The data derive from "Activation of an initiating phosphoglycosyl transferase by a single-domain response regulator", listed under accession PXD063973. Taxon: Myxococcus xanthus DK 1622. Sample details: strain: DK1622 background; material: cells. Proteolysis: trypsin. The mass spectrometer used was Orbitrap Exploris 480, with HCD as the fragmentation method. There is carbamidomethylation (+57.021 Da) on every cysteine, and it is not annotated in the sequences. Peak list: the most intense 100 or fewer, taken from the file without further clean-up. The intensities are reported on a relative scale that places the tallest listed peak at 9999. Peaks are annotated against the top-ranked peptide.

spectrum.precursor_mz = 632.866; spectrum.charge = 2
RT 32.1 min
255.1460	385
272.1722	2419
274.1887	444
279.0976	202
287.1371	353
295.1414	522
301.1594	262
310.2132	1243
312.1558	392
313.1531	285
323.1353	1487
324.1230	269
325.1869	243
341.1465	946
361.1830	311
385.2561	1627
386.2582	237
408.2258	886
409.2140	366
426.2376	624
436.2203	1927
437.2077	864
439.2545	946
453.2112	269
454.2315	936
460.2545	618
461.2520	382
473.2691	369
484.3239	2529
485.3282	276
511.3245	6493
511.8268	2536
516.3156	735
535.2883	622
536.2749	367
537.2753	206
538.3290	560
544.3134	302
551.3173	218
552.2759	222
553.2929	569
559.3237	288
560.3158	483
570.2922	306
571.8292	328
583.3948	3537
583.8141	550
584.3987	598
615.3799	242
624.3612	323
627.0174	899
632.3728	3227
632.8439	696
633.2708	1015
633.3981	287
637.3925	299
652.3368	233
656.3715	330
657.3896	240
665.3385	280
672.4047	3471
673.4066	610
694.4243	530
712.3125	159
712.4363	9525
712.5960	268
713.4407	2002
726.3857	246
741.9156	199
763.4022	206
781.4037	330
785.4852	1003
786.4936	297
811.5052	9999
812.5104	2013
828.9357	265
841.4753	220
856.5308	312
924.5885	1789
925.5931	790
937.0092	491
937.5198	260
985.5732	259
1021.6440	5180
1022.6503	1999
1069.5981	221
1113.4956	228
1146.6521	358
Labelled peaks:
m/z 272.1722: y2 +PR
m/z 385.2561: y3 +L
m/z 484.3239: y4 +V
m/z 583.3948: y5 +V
m/z 712.4363: y6 +E
m/z 811.5052: y7 +V
m/z 924.5885: y8 +L
m/z 1021.6440: y9 +P
m/z 511.3245: y9++
m/z 341.1465: b3 +ENP
m/z 454.2315: b4 +L
m/z 781.4037: b7 +VEV
m/z 255.1460: y2-NH3
m/z 694.4243: y6-H2O
m/z 323.1353: b3-H2O
m/z 324.1230: b3-NH3
m/z 436.2203: b4-H2O
m/z 437.2077: b4-NH3
m/z 535.2883: b5-H2O
m/z 536.2749: b5-NH3
m/z 763.4022: b7-H2O
m/z 313.1531: a3
m/z 426.2376: a4
m/z 310.2132: internal PLV
m/z 325.1869: internal NPL
m/z 439.2545: internal PLVE
m/z 637.3925: internal PLVEVV
m/z 386.2582: y3 M+1
m/z 485.3282: y4 M+1
m/z 511.8268: y9++ M+1
m/z 537.2753: b5-NH3 M+1
m/z 584.3987: y5 M+1
m/z 713.4407: y6 M+1
m/z 812.5104: y7 M+1
m/z 925.5931: y8 M+1
m/z 1022.6503: y9 M+1
Possible sequences:
#1 ENPLVEVVLPR | 99%
Mods: none; Chemical formula: C57H97N15O17; Intensity explained: 71%; Source protein: Lipoprotein (MXAN_6884, Q1CX74); Measured neutral mass: 1263.717 Da; Stretches of unproven order: E1-N2, P10-R11
Probably co-isolated: EVQGGVLDDEALGVIEVR, 3+, precursor 633.34. Ions: y2 274.1887, y4 516.3156, b6 570.2922, y5 615.3799, y6 672.4047, y7 785.4852, y8 856.5308, y9 985.5732